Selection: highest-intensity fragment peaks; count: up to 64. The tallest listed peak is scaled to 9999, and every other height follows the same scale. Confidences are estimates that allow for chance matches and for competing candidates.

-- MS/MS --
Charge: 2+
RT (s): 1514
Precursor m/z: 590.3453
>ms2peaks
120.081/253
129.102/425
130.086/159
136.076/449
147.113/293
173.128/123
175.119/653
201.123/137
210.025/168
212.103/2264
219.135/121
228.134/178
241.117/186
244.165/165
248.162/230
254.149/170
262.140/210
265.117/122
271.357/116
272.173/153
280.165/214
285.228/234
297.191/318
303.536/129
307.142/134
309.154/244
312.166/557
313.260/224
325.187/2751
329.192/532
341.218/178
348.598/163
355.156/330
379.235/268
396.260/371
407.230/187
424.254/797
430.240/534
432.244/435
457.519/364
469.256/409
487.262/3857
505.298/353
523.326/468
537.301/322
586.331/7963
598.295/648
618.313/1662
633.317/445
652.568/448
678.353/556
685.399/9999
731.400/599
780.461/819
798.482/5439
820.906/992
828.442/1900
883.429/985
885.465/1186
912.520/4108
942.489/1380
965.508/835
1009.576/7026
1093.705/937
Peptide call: AVPNIVVGTPGR 99%
Chemical formula: C52H90N16O15; Bond coverage: 9 of 11; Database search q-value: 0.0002; Species: Chlamydomonas reinhardtii
Peak labels:
685.399,y7
586.331,y6
1009.576,y10
798.482,y8
912.520,y9
487.262,y5
325.187,internal PNI
212.103,internal PN
424.254,internal VPNI
175.119,y1
312.166,y3-17
430.240,y4
329.192,y3
523.326,internal PNIVV
469.256,y5-18
505.298,y10^2+
228.134,internal NI

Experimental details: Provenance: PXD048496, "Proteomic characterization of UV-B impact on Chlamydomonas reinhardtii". The sample under study is from Chlamydomonas reinhardtii. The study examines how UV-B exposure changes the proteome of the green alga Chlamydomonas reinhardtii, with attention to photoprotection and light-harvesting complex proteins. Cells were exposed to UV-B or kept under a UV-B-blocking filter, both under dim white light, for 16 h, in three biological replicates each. Recorded for this sample: material: cells, membrane-enriched pellet; treatment: UV-B; time: 16 h; medium: High Salt Medium. Protease: trypsin. Acquisition was done on Q Exactive HF.